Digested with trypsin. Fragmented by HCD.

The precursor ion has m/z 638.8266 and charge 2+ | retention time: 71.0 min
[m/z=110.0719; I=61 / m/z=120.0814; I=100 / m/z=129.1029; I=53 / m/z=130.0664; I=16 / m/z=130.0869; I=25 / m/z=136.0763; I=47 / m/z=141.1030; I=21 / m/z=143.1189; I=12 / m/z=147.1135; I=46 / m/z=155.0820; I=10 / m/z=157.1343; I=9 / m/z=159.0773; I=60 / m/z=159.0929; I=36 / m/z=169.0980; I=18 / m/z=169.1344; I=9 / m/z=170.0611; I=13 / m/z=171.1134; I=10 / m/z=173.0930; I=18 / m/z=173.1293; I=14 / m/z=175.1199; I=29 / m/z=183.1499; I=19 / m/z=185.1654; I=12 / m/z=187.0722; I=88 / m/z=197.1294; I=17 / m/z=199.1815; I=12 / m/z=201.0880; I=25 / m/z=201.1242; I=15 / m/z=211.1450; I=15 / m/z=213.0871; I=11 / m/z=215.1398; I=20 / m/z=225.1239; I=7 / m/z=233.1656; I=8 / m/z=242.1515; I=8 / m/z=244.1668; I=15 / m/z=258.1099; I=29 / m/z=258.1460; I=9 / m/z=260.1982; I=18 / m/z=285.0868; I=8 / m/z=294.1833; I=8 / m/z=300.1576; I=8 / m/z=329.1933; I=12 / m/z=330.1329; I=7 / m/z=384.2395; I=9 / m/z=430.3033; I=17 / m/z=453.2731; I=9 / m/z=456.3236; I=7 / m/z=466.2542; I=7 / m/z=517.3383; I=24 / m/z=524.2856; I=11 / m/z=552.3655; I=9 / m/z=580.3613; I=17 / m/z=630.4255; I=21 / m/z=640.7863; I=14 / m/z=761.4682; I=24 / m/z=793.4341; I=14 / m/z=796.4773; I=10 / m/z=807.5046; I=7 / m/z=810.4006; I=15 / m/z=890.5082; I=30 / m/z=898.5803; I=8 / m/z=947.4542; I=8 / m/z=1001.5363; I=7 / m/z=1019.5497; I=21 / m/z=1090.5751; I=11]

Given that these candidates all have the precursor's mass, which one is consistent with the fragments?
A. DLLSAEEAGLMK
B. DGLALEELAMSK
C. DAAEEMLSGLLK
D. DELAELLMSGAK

(C)
In terms of matched b and y ions, the counts are 1 for A, 1 for B, 11 for C and 1 for D.

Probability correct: 0.99
Identified fragments: 147.1135: y1 | 260.1982: y2 | 430.3033: y4 | 517.3383: y5 | 630.4255: y6 | 761.4682: y7 | 890.5082: y8 | 1019.5497: y9 | 1090.5751: y10 | 187.0722: b2 | 258.1099: b3 | 129.1029: y1-H2O | 130.0869: y1-NH3 | 1001.5363: y9-H2O | 159.0773: a2 | 258.1460: int. LSG | 330.1329: int. AEE